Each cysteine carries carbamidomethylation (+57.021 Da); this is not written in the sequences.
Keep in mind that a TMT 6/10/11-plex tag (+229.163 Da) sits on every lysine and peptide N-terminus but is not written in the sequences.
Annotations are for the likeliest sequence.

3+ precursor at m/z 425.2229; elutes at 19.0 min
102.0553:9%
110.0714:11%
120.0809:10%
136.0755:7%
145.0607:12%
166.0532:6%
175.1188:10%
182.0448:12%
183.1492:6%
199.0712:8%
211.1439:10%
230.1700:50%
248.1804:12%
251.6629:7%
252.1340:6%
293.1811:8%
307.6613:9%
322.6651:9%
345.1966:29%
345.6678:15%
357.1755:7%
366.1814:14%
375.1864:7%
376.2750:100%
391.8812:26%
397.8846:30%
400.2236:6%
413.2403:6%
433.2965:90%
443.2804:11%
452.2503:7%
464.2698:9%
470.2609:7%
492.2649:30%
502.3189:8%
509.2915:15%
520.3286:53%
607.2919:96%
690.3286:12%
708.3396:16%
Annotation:
  376.2750 y1+
  433.2965 y2+
  520.3286 y3+
  345.1966 b1+
  492.2649 b2+
  607.2919 b3+
  502.3189 y3-H2O+
  251.6629 y3-H2O++
  690.3286 b4-CH4SO+
  464.2698 a2+
  145.0607 SG internal
  120.0809 imm F
  230.1700 intact tag
Suggested sequence: DFDM(+15.99)SGK
Probability correct: 99%
Other possibilities: none
PTMs: oxidation on M4 | Formula: C49[13C]8H90N10[15N]2O18S | Error: +3.4 ppm | Share of listed intensity explained: 64% | Source protein: inorganic diphosphatase (DQK91_20870, A0A6M4XCM7) | Residues: 204-210 | Measured neutral mass: 1272.647 Da | Residues the ladder does not order: none

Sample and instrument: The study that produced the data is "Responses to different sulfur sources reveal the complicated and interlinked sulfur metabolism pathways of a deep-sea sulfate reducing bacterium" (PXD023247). Taxon: Oceanidesulfovibrio marinus. Experimental condition: run type: fraction series; strain: CS1; material: cells. Digestion was done with trypsin. Acquisition: HCD on Q Exactive Plus.